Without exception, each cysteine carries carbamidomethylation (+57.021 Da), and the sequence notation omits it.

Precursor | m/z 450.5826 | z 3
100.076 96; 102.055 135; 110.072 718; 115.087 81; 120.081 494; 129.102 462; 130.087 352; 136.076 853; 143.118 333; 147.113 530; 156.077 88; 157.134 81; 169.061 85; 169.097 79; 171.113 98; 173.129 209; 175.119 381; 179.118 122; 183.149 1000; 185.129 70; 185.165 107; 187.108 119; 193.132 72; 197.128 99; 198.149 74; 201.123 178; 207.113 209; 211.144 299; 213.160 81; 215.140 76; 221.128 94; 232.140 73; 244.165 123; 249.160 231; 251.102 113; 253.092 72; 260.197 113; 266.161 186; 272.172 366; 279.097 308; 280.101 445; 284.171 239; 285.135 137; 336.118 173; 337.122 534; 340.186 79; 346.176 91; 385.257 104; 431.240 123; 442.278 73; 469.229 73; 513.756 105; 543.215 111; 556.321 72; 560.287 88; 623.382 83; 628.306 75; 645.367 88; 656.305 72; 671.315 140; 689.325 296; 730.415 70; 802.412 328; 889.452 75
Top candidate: IPIHDAFGNPLR [95%]
Calculated mass: 1348.7252 Da; Error: +0.6 ppm; Bond coverage: 6 of 11; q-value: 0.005; Protein match: Anaphase-promoting complex subunit 10 (apc-10, H2L2B8); Species: Caenorhabditis elegans
Assignments: 110.072 is imm. H, 120.081 is imm. F, 175.119 is y1, 183.149 is a2, 193.132 is y3++, 211.144 is b2, 385.257 is y3, 513.756 is y9++, 556.321 is y5, 889.452 is y8

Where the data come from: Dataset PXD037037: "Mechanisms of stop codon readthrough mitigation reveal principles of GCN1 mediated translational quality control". Organisms in this study: Caenorhabditis elegans and Homo sapiens. The protease used was trypsin. Instrument and fragmentation method: Q Exactive HF, HCD.